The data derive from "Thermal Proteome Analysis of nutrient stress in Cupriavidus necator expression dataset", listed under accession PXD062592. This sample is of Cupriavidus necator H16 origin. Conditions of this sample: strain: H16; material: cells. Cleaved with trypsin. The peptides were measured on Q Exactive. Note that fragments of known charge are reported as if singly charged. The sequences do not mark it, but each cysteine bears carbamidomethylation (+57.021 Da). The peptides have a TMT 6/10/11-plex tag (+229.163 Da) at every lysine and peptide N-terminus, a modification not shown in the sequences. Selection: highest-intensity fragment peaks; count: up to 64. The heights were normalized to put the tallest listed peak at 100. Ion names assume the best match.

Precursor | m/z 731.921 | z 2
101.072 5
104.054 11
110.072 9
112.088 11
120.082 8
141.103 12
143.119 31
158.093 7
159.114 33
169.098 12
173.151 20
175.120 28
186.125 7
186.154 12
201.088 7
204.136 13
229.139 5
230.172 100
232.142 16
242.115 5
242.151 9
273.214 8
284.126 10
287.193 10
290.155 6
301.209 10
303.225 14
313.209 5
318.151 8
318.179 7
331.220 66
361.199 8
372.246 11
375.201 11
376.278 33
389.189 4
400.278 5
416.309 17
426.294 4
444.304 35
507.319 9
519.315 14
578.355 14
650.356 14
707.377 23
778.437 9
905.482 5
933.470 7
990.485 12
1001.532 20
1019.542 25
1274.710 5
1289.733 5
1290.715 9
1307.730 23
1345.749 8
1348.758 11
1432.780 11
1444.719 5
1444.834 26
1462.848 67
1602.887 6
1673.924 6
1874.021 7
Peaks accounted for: imm(Q) 101.072; imm(M) 104.054; tag ion 230.172; a1 303.225; b1 331.220; y1 376.278; a2 416.309; b2-H2O 426.294; b2 444.304; y2 507.319; y3 578.355; y5 778.437; y7-H2O 1001.532; y7 1019.542; p 1462.848
Peptide matches: {"TIP[Oxidation]QAEAMK": "75%", "anything else": "25%"}
Neutral mass: 1461.827 Da